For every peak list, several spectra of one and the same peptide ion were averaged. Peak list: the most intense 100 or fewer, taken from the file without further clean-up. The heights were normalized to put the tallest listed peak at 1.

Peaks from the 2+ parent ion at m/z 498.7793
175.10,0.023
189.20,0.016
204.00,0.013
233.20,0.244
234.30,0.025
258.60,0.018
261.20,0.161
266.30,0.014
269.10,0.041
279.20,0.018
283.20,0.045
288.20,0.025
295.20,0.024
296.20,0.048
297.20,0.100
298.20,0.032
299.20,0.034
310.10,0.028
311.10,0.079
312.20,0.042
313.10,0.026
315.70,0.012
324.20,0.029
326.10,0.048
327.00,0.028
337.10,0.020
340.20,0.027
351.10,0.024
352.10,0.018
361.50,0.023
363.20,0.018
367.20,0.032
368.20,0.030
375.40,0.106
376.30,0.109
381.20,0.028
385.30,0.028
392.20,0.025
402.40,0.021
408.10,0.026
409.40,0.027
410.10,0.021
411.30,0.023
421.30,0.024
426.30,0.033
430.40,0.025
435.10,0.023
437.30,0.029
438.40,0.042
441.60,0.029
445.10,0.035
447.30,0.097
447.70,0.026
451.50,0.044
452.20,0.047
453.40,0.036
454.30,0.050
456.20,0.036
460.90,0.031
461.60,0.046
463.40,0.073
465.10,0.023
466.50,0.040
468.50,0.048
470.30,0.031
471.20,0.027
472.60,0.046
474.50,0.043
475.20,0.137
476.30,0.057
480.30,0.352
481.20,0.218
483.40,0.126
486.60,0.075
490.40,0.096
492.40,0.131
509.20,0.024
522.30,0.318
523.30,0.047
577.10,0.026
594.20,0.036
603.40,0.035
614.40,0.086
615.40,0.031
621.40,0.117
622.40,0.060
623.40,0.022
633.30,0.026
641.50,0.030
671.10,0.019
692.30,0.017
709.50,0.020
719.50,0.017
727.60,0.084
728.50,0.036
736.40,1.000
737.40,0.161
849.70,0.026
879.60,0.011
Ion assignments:
y1	175.10
y2	288.20
y3	375.40
y4	522.30
y5	621.40
y6	736.40
b2	261.20
b3	376.30
b4	475.20
y5-H2O	603.40
a2	233.20
a4	447.30
b4 13C	476.30
y4 13C	523.30
y6 13C	737.40
Interpretation: FIDVFSLR
Confidence in the match: 0.99
Also possible: none
Mods: none
Formula: C48H73N11O12
Theoretical neutral mass: 995.5440 Da
Explained intensity: 43%
Protein match: Uncharacterized protein C29A10.17 (SPBC29A10.17, C6Y4C6)
Taxon: Schizosaccharomyces pombe
Stretches of unproven order: F1-I2

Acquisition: The sample analysed here came from Schizosaccharomyces pombe. These are CID spectra. Fragment masses are of low resolution, good to about 0.5 m/z.